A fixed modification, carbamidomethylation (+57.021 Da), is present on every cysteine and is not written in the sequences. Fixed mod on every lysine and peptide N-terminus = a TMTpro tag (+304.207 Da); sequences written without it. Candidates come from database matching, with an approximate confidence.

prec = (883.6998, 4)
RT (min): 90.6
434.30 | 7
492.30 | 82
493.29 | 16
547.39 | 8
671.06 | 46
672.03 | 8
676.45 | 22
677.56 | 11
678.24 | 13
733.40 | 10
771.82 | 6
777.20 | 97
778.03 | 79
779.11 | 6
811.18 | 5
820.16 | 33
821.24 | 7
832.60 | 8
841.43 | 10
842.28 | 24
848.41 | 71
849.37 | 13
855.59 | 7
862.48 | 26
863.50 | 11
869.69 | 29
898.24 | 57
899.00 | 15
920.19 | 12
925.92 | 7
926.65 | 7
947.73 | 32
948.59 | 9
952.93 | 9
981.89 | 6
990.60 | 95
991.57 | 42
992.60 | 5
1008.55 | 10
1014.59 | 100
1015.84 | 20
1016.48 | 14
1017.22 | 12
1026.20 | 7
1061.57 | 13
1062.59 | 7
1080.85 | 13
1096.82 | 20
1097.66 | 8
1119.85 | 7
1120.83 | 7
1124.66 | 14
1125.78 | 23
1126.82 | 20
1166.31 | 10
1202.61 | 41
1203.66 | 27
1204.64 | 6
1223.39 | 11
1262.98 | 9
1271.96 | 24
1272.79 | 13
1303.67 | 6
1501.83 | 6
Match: ELEGEQPDGLEHVLEPDTEKADGPYR, probability 99%
PTMs: only the fixed ones
Mass error: +1.1 ppm
Share of listed intensity explained: 67%
Labelled peaks:
1014.59: b22+++
777.20: y11++
990.60: b15++ or b6
492.30: y4
848.41: y20+++
898.24: y13++
671.06: y9++
1202.61: b8
820.16: b12++
947.73: y14++
869.69: b13++
1203.66: b8 iso1
862.48: b5
1271.96: y20++
676.45: b3
1096.82: b17++
493.29: y4 iso1
1016.48: y15++
678.24: y6
1080.85: y16++
863.50: b5 iso1
677.56: b3 iso1
1223.39: y19++
733.40: b4
841.43: y12++
547.39: b2
925.92: b14++
434.30: b1
1501.83: b11

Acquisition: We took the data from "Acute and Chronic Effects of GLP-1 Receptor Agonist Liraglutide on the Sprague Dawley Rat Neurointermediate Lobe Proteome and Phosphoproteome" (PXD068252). Sample source (organism): Rattus norvegicus. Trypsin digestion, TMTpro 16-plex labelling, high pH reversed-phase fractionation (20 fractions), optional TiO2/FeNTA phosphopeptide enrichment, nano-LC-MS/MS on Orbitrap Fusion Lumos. Conditions of this sample: material: neurointermediate lobe of pituitary; strain: Sprague Dawley; fraction: 10. Peptides were produced with trypsin as the protease. Recorded with CID fragmentation (instrument: Orbitrap Fusion Lumos). Low-resolution MS/MS; allow 0.5 m/z on fragment masses.